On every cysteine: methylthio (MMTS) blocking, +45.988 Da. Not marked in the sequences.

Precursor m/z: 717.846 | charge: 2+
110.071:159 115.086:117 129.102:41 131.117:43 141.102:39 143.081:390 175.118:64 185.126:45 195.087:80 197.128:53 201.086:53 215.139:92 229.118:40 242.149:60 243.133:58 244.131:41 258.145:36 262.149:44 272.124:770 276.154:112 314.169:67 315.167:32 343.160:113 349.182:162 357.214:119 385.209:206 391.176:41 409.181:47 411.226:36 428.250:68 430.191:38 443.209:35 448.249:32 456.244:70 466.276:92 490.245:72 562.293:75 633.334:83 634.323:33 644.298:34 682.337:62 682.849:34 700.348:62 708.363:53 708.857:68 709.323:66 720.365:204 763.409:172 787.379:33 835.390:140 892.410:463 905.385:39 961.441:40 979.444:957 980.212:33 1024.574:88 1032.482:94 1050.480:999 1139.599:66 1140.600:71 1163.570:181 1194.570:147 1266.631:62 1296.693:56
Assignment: AAEIASGDSANVSSR
Match confidence: 99%
Modifications: none; Molecular formula: C56H95N19O25; Theoretical neutral mass: 1433.6746 Da; Intensity explained: 71%; Backbone bonds with an ion: 13 of 14; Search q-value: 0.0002; Protein: Phosphatidylinositol 4,5-bisphosphate 3-kinase catalytic subunit beta isoform (Pik3cb, Q9Z1L0); Residues: 515-529; Protein's organism: Rattus norvegicus; Measured neutral mass: 1433.677 Da
Ions assigned: 115.09 = a2; 143.08 = b2; 175.12 = y1; 185.13 = internal IA; 201.09 = internal AE; 215.14 = internal EI-28; 243.13 = internal EI; 244.13 = a3; 262.15 = y2; 272.12 = b3; 314.17 = internal AEI; 349.18 = y3; 357.21 = a4; 385.21 = b4; 428.25 = a5; 448.25 = y4; 456.24 = b5; 562.29 = y5; 633.33 = y6; 709.32 = p-17^2; 720.37 = y7; 835.39 = y8; 892.41 = y9; 961.44 = y10-18; 979.44 = y10; 1032.48 = y11-18; 1050.48 = y11; 1163.57 = y12

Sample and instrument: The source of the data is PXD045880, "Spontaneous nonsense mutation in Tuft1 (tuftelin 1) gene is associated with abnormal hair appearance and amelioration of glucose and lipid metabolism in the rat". The sample material stems from Rattus norvegicus. Sample conditions: strain: BXH6 recombinant inbred; material: liver; genotype: Tuft1 nonsense mutant. The protein sample was treated with trypsin for digestion. These are HCD spectra acquired on Orbitrap Exploris 480.